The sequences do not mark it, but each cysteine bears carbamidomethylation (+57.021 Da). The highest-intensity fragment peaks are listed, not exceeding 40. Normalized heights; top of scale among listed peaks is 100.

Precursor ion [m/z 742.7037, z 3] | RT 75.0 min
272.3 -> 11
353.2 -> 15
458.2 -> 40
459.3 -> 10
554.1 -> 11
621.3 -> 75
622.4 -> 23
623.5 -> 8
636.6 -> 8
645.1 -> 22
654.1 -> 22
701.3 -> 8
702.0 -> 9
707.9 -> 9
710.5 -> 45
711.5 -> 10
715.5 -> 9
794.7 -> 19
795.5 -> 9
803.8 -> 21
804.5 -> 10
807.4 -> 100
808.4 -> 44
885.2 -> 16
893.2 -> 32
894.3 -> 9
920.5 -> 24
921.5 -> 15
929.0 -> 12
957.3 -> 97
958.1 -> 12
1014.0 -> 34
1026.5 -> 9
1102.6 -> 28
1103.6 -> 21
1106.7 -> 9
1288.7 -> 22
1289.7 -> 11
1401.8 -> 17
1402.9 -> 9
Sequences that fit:
1. EAIGAMEHPAIWLWYPWR: almost certain, 99%
Mods: none
Matched intensity: 83%
Bonds covered: 10 of 17
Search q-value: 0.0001
From protein: Uncharacterized protein (TB927.1.1200, Q4GZ99)
Residues: 63-80
Precursor neutral mass: 2225.089 Da
Assignments: 353.2: b4-H2O | 458.2: y3 | 459.3: y3 isotope | 554.1: y7++ | 621.3: y4 | 622.4: y4 isotope | 654.1: b12++ | 701.3: b13-H2O++ | 710.5: b13++ | 794.7: b14-H2O++ | 803.8: b14++ | 807.4: y5 | 808.4: y5 isotope | 885.2: b15++ | 893.2: y13++ | 920.5: y6 | 921.5: y6 isotope | 929.0: y14++ | 957.3: y15++ | 1014.0: y16++ | 1026.5: b17++ | 1102.6: b11-H2O | 1103.6: b11-H2O isotope | 1106.7: y7 | 1288.7: b12-H2O | 1289.7: b12-H2O isotope

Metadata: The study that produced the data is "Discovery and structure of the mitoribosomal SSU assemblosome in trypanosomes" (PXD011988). The sample was sourced from Trypanosoma brucei brucei TREU927. Experimental condition: strain: TREU927; material: affinity-purified mitoribosomal small subunit assembly intermediate. Proteolysis was carried out with trypsin. These spectra were measured on LTQ Orbitrap Elite. Low-resolution MS/MS; allow 0.5 m/z on fragment masses.